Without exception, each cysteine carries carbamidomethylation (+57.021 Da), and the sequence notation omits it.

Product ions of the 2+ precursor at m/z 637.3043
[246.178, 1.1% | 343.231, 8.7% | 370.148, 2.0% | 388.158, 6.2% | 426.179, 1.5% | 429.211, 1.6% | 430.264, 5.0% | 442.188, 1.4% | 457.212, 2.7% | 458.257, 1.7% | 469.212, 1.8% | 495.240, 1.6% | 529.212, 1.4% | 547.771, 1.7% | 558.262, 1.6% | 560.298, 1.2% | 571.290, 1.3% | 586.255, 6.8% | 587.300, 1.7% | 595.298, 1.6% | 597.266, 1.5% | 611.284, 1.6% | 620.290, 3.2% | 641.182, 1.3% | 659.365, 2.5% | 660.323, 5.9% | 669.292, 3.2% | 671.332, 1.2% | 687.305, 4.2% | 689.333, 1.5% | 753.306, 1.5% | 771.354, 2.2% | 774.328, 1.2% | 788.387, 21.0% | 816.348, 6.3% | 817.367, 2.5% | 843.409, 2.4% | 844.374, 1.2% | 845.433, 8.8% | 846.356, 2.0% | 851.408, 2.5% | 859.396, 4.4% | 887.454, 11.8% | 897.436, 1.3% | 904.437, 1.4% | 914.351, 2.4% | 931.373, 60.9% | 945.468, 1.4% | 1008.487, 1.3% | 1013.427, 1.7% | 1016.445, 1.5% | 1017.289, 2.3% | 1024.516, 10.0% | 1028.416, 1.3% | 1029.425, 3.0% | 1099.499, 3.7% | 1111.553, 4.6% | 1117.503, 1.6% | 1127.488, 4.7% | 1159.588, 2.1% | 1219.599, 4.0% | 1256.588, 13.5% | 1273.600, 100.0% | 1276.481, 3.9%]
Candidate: RDNAETEDPVK, probability 99%
Mods: none; Chemical formula: C51H84N16O22; Calculated monoisotopic mass: 1272.5946 Da; Bond coverage: 8 of 10; From protein: Actin-like protein 7A (Actl7a, Q9QY84); Protein positions: 51-61; Organism: Mus musculus; Neutral mass: 1272.594 Da; Order taken from the database: D2-A4
Fragment ions: 246.178: y2 +VK, 343.231: y3 +P, 458.257: y4 +D, 587.300: y5 +E, 1117.503: y10, 457.212: b4, 586.255: b5 +E, 687.305: b6 +T, 816.348: b7 +E, 931.373: b8 +D, 1028.416: b9 +P, 1127.488: b10 +V, 671.332: y6-NH3, 1099.499: y10-H2O, 669.292: b6-H2O, 914.351: b8-NH3, 558.262: a5, 1273.600: precursor

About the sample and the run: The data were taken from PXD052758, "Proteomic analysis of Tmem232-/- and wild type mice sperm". Sample organism: Mus musculus. The sample: material: sperm from caudal epididymis; time: 8 weeks old; multiplexed genotypes: Tmem232 knockout and wild type. Proteolysis: trypsin. The experiment used timsTOF Pro as its mass spectrometer. Fragment m/z values are singly charged equivalents where a charge could be assigned, and as recorded otherwise.